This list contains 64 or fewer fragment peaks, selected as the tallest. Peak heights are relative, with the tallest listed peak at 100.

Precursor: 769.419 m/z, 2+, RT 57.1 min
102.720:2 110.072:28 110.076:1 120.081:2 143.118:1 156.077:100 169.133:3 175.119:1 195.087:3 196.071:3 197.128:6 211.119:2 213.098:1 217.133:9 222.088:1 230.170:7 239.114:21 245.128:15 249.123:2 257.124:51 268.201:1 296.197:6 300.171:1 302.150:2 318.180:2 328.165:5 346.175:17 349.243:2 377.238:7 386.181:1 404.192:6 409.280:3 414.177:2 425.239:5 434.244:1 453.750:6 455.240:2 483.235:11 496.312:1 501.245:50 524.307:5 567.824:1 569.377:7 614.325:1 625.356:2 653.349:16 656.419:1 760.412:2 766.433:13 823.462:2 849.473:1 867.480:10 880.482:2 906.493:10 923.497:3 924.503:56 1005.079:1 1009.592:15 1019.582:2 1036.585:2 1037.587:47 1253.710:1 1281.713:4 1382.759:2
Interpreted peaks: 156.08 [y1], 257.12 [y2], 404.19 [y3], 501.25 [y4], 614.33 [y5], 377.24 [b1], 524.31 [b2], 653.35 [b3], 766.43 [b4], 867.48 [b5], 924.50 [b6], 1037.59 [b7], 1281.71 [b9], 1382.76 [b10], 239.11 [y2-H2O], 386.18 [y3-H2O], 483.24 [y4-H2O], 434.24 [y8-H2O++], 849.47 [b5-H2O], 906.49 [b6-H2O], 1019.58 [b7-H2O], 349.24 [a1], 496.31 [a2], 625.36 [a3], 1009.59 [a7], 1253.71 [a9], 760.41 [p-H2O++], 217.13 [PF-CO internal], 245.13 [PF internal], 249.12 [FT internal], 328.17 [PFT-H2O internal], 346.18 [PFT internal], 110.07 [immonium H], 120.08 [immonium F], 230.17 [tag ion]
Suggested sequence: (+229.16)-FFELTGIPFTH
Probability: 0.99
Source protein: Dissimilatory-type sulfite reductase subunit beta (dsrB, A0A6P1ZKV4)
Location: 349-359
Organism: Oceanidesulfovibrio marinus
Measured neutral mass: 1536.823 Da
Cleavage: one end was not made by the enzyme
Residues whose order the peaks leave open: none

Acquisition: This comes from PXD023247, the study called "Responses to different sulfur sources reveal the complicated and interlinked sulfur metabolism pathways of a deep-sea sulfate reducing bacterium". Derived from Oceanidesulfovibrio marinus. Sample details: run type: fraction series; strain: CS1; material: cells. The digesting enzyme was trypsin. Mass spectrometer: Q Exactive Plus. Fragmentation method: HCD.